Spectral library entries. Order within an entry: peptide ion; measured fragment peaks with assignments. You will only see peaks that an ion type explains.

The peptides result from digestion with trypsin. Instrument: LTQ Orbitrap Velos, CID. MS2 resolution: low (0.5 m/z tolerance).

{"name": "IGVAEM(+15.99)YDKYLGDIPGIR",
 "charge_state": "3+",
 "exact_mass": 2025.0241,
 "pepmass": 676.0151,
 "peakList": [[442.28,59,"y4"],[443.29,10,"y4 M+1"],[555.40,26,"y5"],[556.37,8,"y5 M+1"],[593.95,45,"b10(2+)"],[650.55,32,"b11(2+)"],[705.58,5,"y12(2+)"],[727.47,100,"y7"],[728.48,28,"y7 M+1"],[736.55,55,"b13(2+)"],[779.13,39,"y13(2+)"],[793.15,43,"b14(2+)"],[840.57,8,"y8"],[843.71,16,"y14(2+)"],[879.22,29,"y15(2+)"],[895.56,4,"b8"],[957.25,14,"y17(2+)"],[1023.53,8,"b9"],[1186.59,15,"b10"],[1187.60,10,"b10 M+1"]]}
Match confidence: 99%

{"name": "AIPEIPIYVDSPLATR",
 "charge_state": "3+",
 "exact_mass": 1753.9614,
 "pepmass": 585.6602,
 "peakList": [[460.40,3,"y4"],[524.42,100,"b5"],[525.22,7,"b5 M+1"],[557.37,18,"y5"],[558.41,4,"y5 M+1"],[644.38,7,"y6"],[728.66,24,"y13-H2O(2+)"],[759.49,14,"y7"],[777.15,19,"y14-H2O(2+)"],[786.22,68,"y14(2+)"],[897.59,5,"b8"]]}
Match confidence: 99%

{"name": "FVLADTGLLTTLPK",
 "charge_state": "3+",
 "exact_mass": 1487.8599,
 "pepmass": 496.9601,
 "peakList": [[244.15,10,"y2"],[247.20,19,"b2"],[280.25,4,"y5(2+)"],[336.81,20,"y6(2+)"],[357.28,10,"y3"],[360.27,3,"b3"],[393.38,7,"y7(2+)"],[409.26,23,"b8(2+)"],[458.32,21,"y4"],[459.43,3,"y4 M+1"],[465.89,41,"b9(2+)"],[472.49,3,"y9(2+)"],[516.33,5,"b10(2+)"],[546.25,4,"b5"],[556.48,9,"y11-H2O(2+)"],[558.05,18,"b11-H2O(2+)"],[559.44,70,"y5"],[560.42,11,"y5 M+1"],[613.08,100,"y12-H2O(2+)"],[614.46,31,"b12-H2O(2+)"],[622.06,54,"y12(2+)"],[647.33,4,"b6"],[672.52,48,"y6"],[673.52,12,"y6 M+1"],[704.47,36,"b7"],[705.42,8,"b7 M+1"],[785.65,5,"y7"],[817.49,48,"b8"],[818.53,12,"b8 M+1"],[930.53,4,"b9"]]}
Match confidence: 99%